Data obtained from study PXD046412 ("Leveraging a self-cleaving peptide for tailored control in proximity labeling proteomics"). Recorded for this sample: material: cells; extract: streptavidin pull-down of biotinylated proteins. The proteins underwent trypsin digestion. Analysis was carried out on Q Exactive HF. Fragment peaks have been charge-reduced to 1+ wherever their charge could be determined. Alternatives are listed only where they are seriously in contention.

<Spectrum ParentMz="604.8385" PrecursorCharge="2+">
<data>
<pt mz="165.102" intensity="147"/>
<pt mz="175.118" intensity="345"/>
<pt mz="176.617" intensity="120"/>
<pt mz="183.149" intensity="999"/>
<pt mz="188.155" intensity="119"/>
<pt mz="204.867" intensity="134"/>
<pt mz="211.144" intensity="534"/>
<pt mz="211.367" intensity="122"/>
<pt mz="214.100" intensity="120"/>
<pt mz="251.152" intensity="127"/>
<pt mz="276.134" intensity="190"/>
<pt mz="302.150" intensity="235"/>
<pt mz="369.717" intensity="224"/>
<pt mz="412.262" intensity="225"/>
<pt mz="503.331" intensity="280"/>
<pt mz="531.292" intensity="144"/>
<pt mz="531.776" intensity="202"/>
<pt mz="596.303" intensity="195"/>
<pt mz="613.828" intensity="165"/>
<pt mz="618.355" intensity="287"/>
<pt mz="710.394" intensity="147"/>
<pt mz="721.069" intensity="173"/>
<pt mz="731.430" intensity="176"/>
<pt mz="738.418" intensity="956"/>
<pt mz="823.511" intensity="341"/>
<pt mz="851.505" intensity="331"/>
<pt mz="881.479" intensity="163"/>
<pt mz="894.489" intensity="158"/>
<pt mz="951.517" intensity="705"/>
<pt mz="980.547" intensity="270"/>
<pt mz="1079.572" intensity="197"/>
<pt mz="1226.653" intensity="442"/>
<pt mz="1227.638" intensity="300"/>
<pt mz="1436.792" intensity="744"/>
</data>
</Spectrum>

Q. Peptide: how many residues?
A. Its length is 10 residues.

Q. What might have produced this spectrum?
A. EKGYIDLSKR
Estimated probability: 90%

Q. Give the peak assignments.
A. y1 at 175.118 | y4 at 503.331 | y5 at 618.355 | y6 at 731.430 | y7 at 894.489 | y8 at 951.517

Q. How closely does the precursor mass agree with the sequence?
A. Against the calculated m/z of 604.8353, the error is +5.3 ppm.

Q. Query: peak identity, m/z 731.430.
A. The peak at m/z 731.430 is the ion y6, which here means the last 6 residues (IDLSKR), charge 1+.

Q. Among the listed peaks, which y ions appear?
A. y1, y4, y5, y6, y7 and y8.

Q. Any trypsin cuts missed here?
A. It contains 2, located after K2 and K9.